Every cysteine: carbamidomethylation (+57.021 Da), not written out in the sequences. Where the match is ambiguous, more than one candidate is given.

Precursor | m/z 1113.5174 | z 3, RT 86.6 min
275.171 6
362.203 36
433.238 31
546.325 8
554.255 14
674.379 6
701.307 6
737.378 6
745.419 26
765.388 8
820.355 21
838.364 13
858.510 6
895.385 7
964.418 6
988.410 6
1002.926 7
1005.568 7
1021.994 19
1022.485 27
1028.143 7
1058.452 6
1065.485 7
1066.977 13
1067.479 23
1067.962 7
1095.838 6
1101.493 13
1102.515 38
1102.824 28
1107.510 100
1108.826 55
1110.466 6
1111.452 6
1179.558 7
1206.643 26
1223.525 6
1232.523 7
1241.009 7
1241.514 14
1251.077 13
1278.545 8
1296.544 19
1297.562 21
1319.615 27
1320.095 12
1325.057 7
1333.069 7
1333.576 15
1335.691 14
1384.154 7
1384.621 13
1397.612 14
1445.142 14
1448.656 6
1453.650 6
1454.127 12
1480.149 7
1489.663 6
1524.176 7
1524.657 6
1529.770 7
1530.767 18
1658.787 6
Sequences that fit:
1) EQGKEEHGSGAADANQAEGHESNFIAQLASQK | 0.99
Intensity explained: 61% | Protein: Midasin (MDN1, Q9NU22) | Residues: 5057-5088 | Species: Homo sapiens | Observed mass: 3337.530 Da | Stretches of unproven order: E1-K4, S9-A11, A12-D13, A14-A17, G19-H20, S22-N23, Q31-K32
Identified fragments: 275.171: y2, 362.203: y3, 433.238: y4, 546.325: y5, 554.255: b5-H2O, 674.379: y6, 701.307: b6, 745.419: y7, 765.388: y14 2+, 820.355: b7-H2O, 838.364: b7, 858.510: y8, 895.385: b8, 964.418: b9-H2O, 1005.568: y9, 1021.994: y19 2+, 1107.510: p-H2O 3+, 1110.466: b11, 1206.643: y11, 1232.523: b24-NH3 2+, 1241.009: b24 2+, 1241.514: b24 2+ M+1, 1251.077: y25 2+, 1278.545: b13-H2O, 1296.544: b13, 1297.562: b25 2+, 1319.615: y26 2+, 1333.069: b26 2+, 1333.576: b26 2+ M+1, 1335.691: y12, 1384.154: y27 2+, 1445.142: b28-NH3 2+, 1448.656: y28 2+, 1453.650: b28 2+, 1480.149: b29-H2O 2+, 1524.176: b30-NH3 2+, 1529.770: y14, 1658.787: y15

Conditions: Source species: Homo sapiens. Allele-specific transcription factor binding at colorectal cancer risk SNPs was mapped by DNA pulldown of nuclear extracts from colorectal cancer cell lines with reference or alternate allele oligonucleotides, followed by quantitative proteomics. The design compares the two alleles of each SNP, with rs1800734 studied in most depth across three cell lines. Experimental condition: strain: LoVo. Digestion of the proteins employed trypsin. The data were collected using HCD fragmentation.